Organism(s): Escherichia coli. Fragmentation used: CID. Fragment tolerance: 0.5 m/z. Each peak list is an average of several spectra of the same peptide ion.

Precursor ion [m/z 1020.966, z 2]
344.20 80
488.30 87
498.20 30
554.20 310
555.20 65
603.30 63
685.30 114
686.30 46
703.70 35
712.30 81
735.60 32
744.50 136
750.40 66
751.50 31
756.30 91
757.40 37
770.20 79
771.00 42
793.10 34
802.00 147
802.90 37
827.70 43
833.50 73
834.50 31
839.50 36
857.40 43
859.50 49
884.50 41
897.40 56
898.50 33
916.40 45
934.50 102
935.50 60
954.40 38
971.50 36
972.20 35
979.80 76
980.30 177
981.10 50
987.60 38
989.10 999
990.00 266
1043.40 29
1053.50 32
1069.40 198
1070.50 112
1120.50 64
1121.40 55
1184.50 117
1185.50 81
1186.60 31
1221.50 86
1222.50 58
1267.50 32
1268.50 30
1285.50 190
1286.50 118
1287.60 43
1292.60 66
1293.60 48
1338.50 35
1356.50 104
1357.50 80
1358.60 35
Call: Q(-17.03)VIDDMATDATM(+15.99)FDVNKK
Estimated confidence: confident
Modified residues: cyclisation to pyroglutamate on Q1 and oxidation on M12; Molecular formula: C86H137N21O32S2; Explained intensity: 45%; Taxon: Escherichia coli; Residues the ladder does not order: Q1-I3, V15-K18
Explained peaks: y4+ at 488.30; b5+ at 554.20; b5+ 13C at 555.20; y5+ at 603.30; b6+ at 685.30; b6+ 13C at 686.30; y13++ at 744.50; y6+ at 750.40; y6+ 13C at 751.50; b7+ at 756.30; b7+ 13C at 757.40; y14++ at 802.00; b8+ at 857.40; y15++ at 859.50; y7+ at 897.40; y7+ 13C at 898.50; b9-H2O+ at 954.40; b10+ at 1043.40; y9+ at 1069.40; y9+ 13C at 1070.50; y10+ at 1184.50; y10+ 13C at 1185.50; y11-H2O+ at 1267.50; y11+ at 1285.50; y11+ 13C at 1286.50; y12-H2O+ at 1338.50; y12+ at 1356.50; y12+ 13C at 1357.50